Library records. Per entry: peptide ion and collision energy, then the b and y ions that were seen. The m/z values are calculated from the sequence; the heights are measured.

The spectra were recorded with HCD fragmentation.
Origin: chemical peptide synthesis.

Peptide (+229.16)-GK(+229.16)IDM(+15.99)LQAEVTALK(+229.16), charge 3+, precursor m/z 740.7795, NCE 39
287.192 : 2 "b1" / 322.728 : 4 "b2(2+)" / 331.226 : 1 "y4(2+)" / 376.276 : 52 "y1" / 379.270 : 4 "b3(2+)" /
436.784 : 100 "b4(2+)" / 489.360 : 31 "y2" / 510.302 : 11 "b5(2+)" / 560.397 : 31 "y3" / 566.844 : 9 "b6(2+)" /
630.873 : 22 "b7(2+)" / 644.450 : 4 "b2" / 661.445 : 48 "y4" / 666.391 : 15 "b8(2+)" / 730.913 : 17 "b9(2+)" /
757.534 : 2 "b3" / 760.513 : 19 "y5" / 780.447 : 4 "b10(2+)" / 830.971 : 2 "b11(2+)" / 872.561 : 8 "b4" /
889.556 : 11 "y6" / 960.593 : 12 "y7" / 1088.651 : 3 "y8"

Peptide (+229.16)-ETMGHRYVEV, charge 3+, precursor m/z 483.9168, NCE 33
118.086 : 27 "y1" / 247.129 : 2 "y2" / 359.213 : 7 "b1" / 401.714 : 6 "y6(2+)" / 430.225 : 3 "y7(2+)" /
460.260 : 29 "b2" / 471.245 : 46 "b6(2+)" / 552.777 : 53 "b7(2+)" / 591.301 : 7 "b3" / 602.311 : 69 "b8(2+)" /
648.322 : 14 "b4" / 665.362 : 9 "y5" / 666.832 : 100 "b9(2+)" / 785.381 : 1 "b5" / 802.421 : 5 "y6" /
859.442 : 8 "y7"

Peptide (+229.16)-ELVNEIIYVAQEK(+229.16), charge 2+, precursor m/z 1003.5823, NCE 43
359.213 : 100 "b1" / 376.276 : 37 "y1" / 472.297 : 67 "b2" / 505.318 : 19 "y2" / 571.365 : 33 "b3" /
633.377 : 14 "y3" / 685.408 : 24 "b4" / 704.414 : 22 "y4" / 803.482 : 8 "y5" / 814.451 : 52 "b5" /
927.535 : 23 "b6" / 966.546 : 8 "y6" / 1040.619 : 10 "b7" / 1079.630 : 3 "y7" / 1192.714 : 1 "y8" /
1203.682 : 3 "b8"

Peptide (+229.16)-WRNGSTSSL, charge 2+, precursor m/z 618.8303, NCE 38
132.102 : 46 "y1" / 219.134 : 89 "y2" / 306.166 : 11 "y3" / 372.211 : 13 "b4(2+)" / 407.214 : 19 "y4" /
415.727 : 22 "b5(2+)" / 416.250 : 14 "b1" / 466.251 : 38 "b6(2+)" / 509.767 : 70 "b7(2+)" / 553.283 : 100 "b8(2+)" /
572.351 : 15 "b2" / 821.411 : 18 "y8" / 830.447 : 9 "b5" / 931.495 : 10 "b6" / 1018.527 : 12 "b7" /
1105.559 : 6 "b8"

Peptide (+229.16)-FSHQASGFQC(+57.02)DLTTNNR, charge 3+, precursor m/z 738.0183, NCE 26
365.198 : 100 "b4(2+)" / 400.716 : 50 "b5(2+)" / 610.307 : 50 "b9(2+)" / 747.835 : 50 "b11(2+)" / 993.442 : 100 "y8"

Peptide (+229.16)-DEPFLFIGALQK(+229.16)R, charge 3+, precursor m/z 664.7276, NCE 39
175.119 : 54 "y1" / 266.692 : 4 "y2(2+)" / 330.721 : 6 "y3(2+)" / 345.197 : 77 "b1" / 387.263 : 6 "y4(2+)" /
422.782 : 5 "y5(2+)" / 451.293 : 16 "y6(2+)" / 474.240 : 100 "b2" / 507.835 : 13 "y7(2+)" / 532.377 : 5 "y2" /
571.292 : 19 "b3" / 581.369 : 16 "y8(2+)" / 637.911 : 10 "y9(2+)" / 660.435 : 8 "y3" / 711.445 : 6 "y10(2+)" /
718.361 : 64 "b4" / 759.972 : 50 "y11(2+)" / 773.519 : 7 "y4" / 824.493 : 17 "y12(2+)" / 831.445 : 57 "b5" /
844.557 : 6 "y5" / 901.578 : 38 "y6" / 909.532 : 13 "b12(2+)" / 978.513 : 29 "b6" / 1014.662 : 17 "y7" /
1091.597 : 4 "b7" / 1148.619 : 3 "b8" / 1161.731 : 15 "y8" / 1219.656 : 3 "b9" / 1274.815 : 4 "y9" /
1332.740 : 1 "b10"

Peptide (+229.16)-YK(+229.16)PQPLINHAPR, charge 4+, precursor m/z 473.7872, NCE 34
175.119 : 5 "y1" / 240.638 : 8 "y4(2+)" / 272.172 : 10 "y2" / 297.659 : 4 "y5(2+)" / 343.209 : 16 "y3" /
354.201 : 2 "y6(2+)" / 375.749 : 32 "b2(2+)" / 393.234 : 1 "b1" / 424.276 : 3 "b3(2+)" / 459.269 : 2 "y8(2+)" /
480.268 : 17 "y4" / 488.305 : 100 "b4(2+)" / 536.831 : 5 "b5(2+)" / 593.373 : 37 "b6(2+)" / 594.311 : 22 "y5" /
649.915 : 8 "b7(2+)" / 706.937 : 9 "b8(2+)" / 707.395 : 13 "y6" / 750.491 : 1 "b2" / 820.479 : 2 "y7" /
917.532 : 2 "y8"

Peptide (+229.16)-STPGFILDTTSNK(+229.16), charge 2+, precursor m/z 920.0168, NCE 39
317.202 : 93 "b1" / 376.276 : 44 "y1" / 418.250 : 100 "b2" / 490.319 : 25 "y2" / 572.324 : 21 "b4" /
577.351 : 38 "y3" / 678.398 : 24 "y4" / 711.396 : 2 "y11(2+)" / 719.393 : 50 "b5" / 779.446 : 64 "y5" /
832.477 : 27 "b6" / 894.473 : 32 "y6" / 945.561 : 12 "b7" / 1007.557 : 32 "y7" / 1060.588 : 31 "b8" /
1120.641 : 15 "y8" / 1161.635 : 6 "b9" / 1262.683 : 4 "b10" / 1267.710 : 6 "y9" / 1324.731 : 7 "y10" /
1349.715 : 2 "b11" / 1421.784 : 27 "y11" / 1463.758 : 2 "b12"

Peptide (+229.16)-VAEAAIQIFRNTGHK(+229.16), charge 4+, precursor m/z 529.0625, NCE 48
257.171 : 10 "y2(2+)" / 285.682 : 2 "y3(2+)" / 329.239 : 31 "b1" / 336.206 : 2 "y4(2+)" / 376.276 : 46 "y1" /
393.227 : 2 "y5(2+)" / 400.276 : 37 "b2" / 471.278 : 2 "y6(2+)" / 513.335 : 10 "y2" / 529.318 : 100 "b3" /
544.812 : 10 "y7(2+)" / 570.356 : 9 "y3" / 600.355 : 82 "b4" / 601.354 : 35 "y8(2+)" / 665.383 : 12 "y9(2+)" /
671.393 : 47 "b5" / 721.919 : 3 "b11(2+)" / 772.443 : 1 "b12(2+)" / 784.477 : 4 "b6" / 785.447 : 5 "y5" /
912.535 : 1 "b7"

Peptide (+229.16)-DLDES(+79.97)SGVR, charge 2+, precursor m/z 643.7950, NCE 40
175.119 : 100 "y1" / 274.187 : 4 "y2" / 331.209 : 7 "y3" / 345.197 : 36 "b1" / 418.241 : 15 "y4" /
458.281 : 13 "b2" / 573.308 : 62 "b3" / 702.351 : 11 "b4"

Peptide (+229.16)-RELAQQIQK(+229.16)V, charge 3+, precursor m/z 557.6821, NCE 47
118.086 : 5 "y1" / 193.639 : 28 "b1(2+)" / 258.161 : 64 "b2(2+)" / 314.703 : 28 "b3(2+)" / 350.221 : 32 "b4(2+)" /
386.271 : 46 "b1" / 414.250 : 99 "b5(2+)" / 475.344 : 100 "y2" / 478.280 : 84 "b6(2+)" / 515.314 : 21 "b2" /
534.822 : 12 "b7(2+)" / 598.851 : 7 "b8(2+)" / 603.403 : 71 "y3" / 628.398 : 19 "b3" / 699.435 : 41 "b4" /
716.487 : 33 "y4" / 827.494 : 52 "b5" / 955.552 : 26 "b6" / 1068.636 : 5 "b7" / 1196.695 : 6 "b8"

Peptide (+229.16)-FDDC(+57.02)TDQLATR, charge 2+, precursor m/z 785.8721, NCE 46
175.119 : 100 "y1" / 276.167 : 15 "y2" / 347.204 : 15 "y3" / 377.239 : 25 "b1" / 460.288 : 18 "y4" /
492.266 : 63 "b2" / 588.346 : 53 "y5" / 607.292 : 95 "b3" / 703.373 : 8 "y6" / 767.323 : 22 "b4" /
804.421 : 5 "y7" / 868.371 : 10 "b5" / 964.452 : 10 "y8" / 983.398 : 48 "b6" / 1079.479 : 7 "y9" /
1111.456 : 11 "b7"